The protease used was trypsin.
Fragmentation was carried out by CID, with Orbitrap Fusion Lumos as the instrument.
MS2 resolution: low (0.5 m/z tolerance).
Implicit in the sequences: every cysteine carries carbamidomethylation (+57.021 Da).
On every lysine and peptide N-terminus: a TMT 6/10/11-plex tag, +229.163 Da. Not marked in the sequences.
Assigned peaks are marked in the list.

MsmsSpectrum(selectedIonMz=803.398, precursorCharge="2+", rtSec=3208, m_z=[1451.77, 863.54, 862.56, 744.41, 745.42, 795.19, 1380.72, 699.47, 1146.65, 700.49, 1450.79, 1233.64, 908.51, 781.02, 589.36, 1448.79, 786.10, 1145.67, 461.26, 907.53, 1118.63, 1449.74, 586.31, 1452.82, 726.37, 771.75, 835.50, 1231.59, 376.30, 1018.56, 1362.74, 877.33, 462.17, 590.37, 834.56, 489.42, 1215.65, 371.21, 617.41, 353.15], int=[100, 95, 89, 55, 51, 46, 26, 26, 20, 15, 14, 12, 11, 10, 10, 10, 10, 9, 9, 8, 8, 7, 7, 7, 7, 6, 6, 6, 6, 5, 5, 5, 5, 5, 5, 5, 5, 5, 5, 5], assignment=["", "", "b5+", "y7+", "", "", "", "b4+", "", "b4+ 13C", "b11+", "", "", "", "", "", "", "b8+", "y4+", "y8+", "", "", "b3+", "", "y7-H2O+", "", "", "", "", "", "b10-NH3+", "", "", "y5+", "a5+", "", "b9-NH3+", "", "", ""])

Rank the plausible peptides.
#1 NNQLYPGESFAH: 0.99

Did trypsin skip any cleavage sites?
None were missed.

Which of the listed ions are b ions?
b3, b4, b5, b8 and b11.

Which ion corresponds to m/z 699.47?
The ion observed at m/z 699.47 is b4+. It represents the first 4 residues (NNQL), charge 1+.